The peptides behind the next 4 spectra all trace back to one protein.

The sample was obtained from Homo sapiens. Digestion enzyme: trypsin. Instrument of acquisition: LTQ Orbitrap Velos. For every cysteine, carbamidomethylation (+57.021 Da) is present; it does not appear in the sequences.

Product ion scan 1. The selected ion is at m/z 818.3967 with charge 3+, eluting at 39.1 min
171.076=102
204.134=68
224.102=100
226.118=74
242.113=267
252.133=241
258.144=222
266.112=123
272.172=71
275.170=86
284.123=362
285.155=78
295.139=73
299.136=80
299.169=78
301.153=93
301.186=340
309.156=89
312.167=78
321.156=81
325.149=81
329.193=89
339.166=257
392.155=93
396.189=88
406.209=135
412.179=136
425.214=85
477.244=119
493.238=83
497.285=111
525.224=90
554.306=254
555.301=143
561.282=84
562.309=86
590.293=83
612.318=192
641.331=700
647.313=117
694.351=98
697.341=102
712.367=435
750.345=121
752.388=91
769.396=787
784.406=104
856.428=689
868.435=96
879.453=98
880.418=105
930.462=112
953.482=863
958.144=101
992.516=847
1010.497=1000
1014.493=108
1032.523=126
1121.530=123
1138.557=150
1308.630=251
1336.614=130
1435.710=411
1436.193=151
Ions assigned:
ion	m/z
y2	272.172
y3	329.193
y5	497.285
y6	554.306
y7	641.331
y8	712.367
y9	769.396
y10	856.428
y11	953.482
y11^2	477.244
y12	1010.497
y13	1138.557
y20^2	880.418
b3	258.144
b8	694.351
b12	1032.523
y3-NH3	312.167
y13-NH3	1121.530
b5-H2O	425.214
b12-H2O	1014.493
int(PGS-H2O)	224.102
int(GPA)	226.118
int(PGS)	242.113
int(GPP)	252.133
int(PGE-H2O)	266.112
int(PGE)	284.123
int(GSPG)	299.136
int(GLQ)	299.169
int(GPPG)	309.156
int(PPGS)	339.166
int(PGSPG)	396.189
int(PGPPG)	406.209
int(PGPPGS)	493.238
Peptide call: SGLQGPPGPPGSPGEQGPSGASGPAGPR - very strong, 99%

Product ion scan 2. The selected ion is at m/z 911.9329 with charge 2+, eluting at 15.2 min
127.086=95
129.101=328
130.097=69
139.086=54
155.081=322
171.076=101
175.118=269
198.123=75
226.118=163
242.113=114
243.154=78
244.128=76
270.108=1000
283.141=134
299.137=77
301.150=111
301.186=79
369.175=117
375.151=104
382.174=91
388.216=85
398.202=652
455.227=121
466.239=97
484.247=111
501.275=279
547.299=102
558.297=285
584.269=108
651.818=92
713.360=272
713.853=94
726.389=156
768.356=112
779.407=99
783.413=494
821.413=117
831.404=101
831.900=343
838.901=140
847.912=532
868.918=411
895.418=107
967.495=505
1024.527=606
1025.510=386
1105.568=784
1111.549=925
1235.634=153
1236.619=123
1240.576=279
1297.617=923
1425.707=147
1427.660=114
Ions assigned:
ion	m/z
y1	175.118
y5	501.275
y6	558.297
y8	726.389
y9	783.413
y11	967.495
y11^2	484.247
y12	1024.527
y13	1111.549
y14	1240.576
y15	1297.617
y16	1425.707
y16^2	713.360
y19^2	847.912
b3	226.118
b4	283.141
y19-H2O^2	838.901
a3	198.123
int(PG-CO)	127.086
int(PG)	155.081
int(SGP)	242.113
int(DK)	244.128
int(PGD)	270.108
int(GPSG)	299.137
int(GDK)	301.150
int(PGDK)	398.202
int(PGDKG)	455.227
int(PGDKGE)	584.269
Peptide call: GAPGDKGESGPSGPAGPTGAR - very strong, 99%

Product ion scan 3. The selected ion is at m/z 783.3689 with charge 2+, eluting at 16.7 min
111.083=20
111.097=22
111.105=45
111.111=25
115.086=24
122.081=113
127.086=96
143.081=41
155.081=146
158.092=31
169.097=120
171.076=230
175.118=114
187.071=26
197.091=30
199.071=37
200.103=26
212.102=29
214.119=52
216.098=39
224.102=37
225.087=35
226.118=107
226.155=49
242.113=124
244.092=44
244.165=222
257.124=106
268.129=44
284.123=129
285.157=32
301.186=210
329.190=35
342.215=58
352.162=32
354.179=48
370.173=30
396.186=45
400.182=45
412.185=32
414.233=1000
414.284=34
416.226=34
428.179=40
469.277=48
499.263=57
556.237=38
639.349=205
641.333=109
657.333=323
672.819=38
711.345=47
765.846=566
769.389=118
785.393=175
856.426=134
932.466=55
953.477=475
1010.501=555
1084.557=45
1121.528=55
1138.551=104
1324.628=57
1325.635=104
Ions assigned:
ion	m/z
y1	175.118
y3	329.190
y7	641.333
y9	769.389
y10	856.426
y11	953.477
y12	1010.501
y13	1138.551
y15	1324.628
y16^2	711.345
b3	242.113
b5	428.179
b6	556.237
y1-NH3	158.092
y13-NH3	1121.528
b3-H2O	224.102
a3	214.119
a5	400.182
int(SGA)	216.098
int(GPA)	226.118
int(PGE)	284.123
int(QGPS)	370.173
int(PGEQ)	412.185
Peptide call: GSPGEQGPSGASGPAGPR - very strong, 99%

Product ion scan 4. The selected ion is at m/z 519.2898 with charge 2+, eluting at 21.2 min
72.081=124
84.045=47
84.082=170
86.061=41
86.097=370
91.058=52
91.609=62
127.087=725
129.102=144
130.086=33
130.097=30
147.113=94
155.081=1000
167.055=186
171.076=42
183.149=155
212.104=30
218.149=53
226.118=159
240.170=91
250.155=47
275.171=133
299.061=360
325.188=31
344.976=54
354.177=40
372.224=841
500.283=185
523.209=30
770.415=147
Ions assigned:
ion	m/z
y1	147.113
y2	218.149
y3	275.171
y4	372.224
y6	500.283
y9	770.415
b2	155.081
b4	325.188
y1-H2O	129.102
y1-NH3	130.086
b3-H2O	250.155
a2	127.087
a3	240.170
int(GAP)	226.118
imm V	72.081
imm K-NH3	84.082
imm L/I	86.097
Peptide call: GPIGNVGAPGAK - very strong, 99%

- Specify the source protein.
  Collagen alpha-1(I) chain (COL1A1, P02452).

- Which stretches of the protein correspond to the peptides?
  GAPGDKGESGPSGPAGPTGAR (776-796), GPIGNVGAPGAK (851-862), SGLQGPPGPPGSPGEQGPSGASGPAGPR (1114-1141), GSPGEQGPSGASGPAGPR (1124-1141).

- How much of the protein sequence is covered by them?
  The sequence coverage is 61 of 1464 residues, equal to 4%.